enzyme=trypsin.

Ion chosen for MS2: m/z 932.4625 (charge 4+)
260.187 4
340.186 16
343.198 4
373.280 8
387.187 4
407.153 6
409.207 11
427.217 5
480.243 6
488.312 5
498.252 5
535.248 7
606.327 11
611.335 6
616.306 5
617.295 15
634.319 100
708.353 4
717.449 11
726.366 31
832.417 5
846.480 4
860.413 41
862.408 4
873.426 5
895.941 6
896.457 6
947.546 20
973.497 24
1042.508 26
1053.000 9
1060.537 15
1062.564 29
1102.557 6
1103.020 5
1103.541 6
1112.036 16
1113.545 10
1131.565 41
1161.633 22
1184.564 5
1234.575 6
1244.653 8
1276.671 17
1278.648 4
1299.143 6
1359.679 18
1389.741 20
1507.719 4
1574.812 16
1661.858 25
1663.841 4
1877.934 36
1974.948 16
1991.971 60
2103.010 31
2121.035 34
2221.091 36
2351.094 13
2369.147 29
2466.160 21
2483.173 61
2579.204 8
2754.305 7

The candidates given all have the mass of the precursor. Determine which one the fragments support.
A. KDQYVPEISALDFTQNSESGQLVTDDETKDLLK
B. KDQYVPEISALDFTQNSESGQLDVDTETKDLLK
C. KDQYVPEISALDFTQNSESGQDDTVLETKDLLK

Answer: B (KDQYVPEISALDFTQNSESGQLDVDTETKDLLK).

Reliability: near certain, 99%
Identified fragments: [(340.19, "internal-PEI"), (373.28, "y3"), (387.19, "internal-SALD"), (407.15, "internal-DQY"), (427.22, "internal-PEIS"), (488.31, "y4"), (498.25, "internal-PEISA"), (535.25, "b4"), (606.33, "a5"), (611.34, "internal-PEISAL"), (616.31, "b5-H2O"), (617.30, "b5-NH3"), (634.32, "b5"), (717.45, "y6"), (832.42, "a7"), (846.48, "y7"), (860.41, "b7"), (895.94, "y16(2+)"), (947.55, "y8"), (973.50, "b8"), (1042.51, "b9-H2O"), (1060.54, "b9"), (1062.56, "y9"), (1113.55, "b10-H2O"), (1131.57, "b10"), (1161.63, "y10"), (1184.56, "y21(2+)"), (1244.65, "b11"), (1276.67, "y11"), (1359.68, "b12"), (1389.74, "y12"), (1574.81, "y14"), (1661.86, "y15"), (1877.93, "y17"), (1974.95, "y18-NH3"), (1991.97, "y18"), (2103.01, "y19-NH3"), (2221.09, "y20"), (2351.09, "y21-NH3"), (2466.16, "y22-NH3"), (2483.17, "y22"), (2579.20, "y23-NH3"), (2754.31, "y25")]